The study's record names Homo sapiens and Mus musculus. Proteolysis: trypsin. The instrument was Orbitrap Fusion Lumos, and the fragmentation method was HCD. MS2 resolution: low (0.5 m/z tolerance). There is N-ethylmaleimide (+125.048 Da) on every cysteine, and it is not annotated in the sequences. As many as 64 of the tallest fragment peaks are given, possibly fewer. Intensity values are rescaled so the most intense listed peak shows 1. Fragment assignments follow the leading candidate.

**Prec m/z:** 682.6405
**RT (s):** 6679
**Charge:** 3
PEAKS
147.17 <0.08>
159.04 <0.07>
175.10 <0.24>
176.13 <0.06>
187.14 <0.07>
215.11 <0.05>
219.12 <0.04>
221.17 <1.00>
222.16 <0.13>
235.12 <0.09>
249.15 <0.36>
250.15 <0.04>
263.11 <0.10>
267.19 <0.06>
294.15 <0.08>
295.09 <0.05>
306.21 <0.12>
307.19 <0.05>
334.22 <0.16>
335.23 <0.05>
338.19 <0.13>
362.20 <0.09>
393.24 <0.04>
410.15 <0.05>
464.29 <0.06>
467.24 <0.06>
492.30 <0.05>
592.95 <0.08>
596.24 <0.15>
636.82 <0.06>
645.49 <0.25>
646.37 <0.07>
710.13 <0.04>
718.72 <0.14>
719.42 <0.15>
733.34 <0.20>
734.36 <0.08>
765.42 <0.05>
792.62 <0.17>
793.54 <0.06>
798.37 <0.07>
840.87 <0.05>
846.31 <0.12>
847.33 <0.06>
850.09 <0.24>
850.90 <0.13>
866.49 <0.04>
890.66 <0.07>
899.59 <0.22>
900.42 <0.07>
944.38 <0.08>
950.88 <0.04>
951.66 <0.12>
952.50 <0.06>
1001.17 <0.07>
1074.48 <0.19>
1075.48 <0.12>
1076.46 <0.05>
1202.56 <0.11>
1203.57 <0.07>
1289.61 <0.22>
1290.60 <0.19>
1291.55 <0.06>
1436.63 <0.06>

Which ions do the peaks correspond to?
ion	m/z
y1	175.10
a2	221.17
b2	249.15
y2	338.19
y3	467.24
y4	596.24
y9++	645.49
y10++	718.72
y5	733.34
y5 iso1	734.36
y11++	792.62
y12-H2O++	840.87
y12++	850.09
y13++	899.59
y7	1074.48
y7 iso1	1075.48
y8	1202.56
y8 iso1	1203.57
y9	1289.61
y9 iso1	1290.60
y10	1436.63

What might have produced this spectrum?
TFVDFFSQCLHEEYR, 0.99

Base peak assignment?
The peak at m/z 221.17 comes from a2, that is, the first 2 residues (TF), charge 1+, minus CO.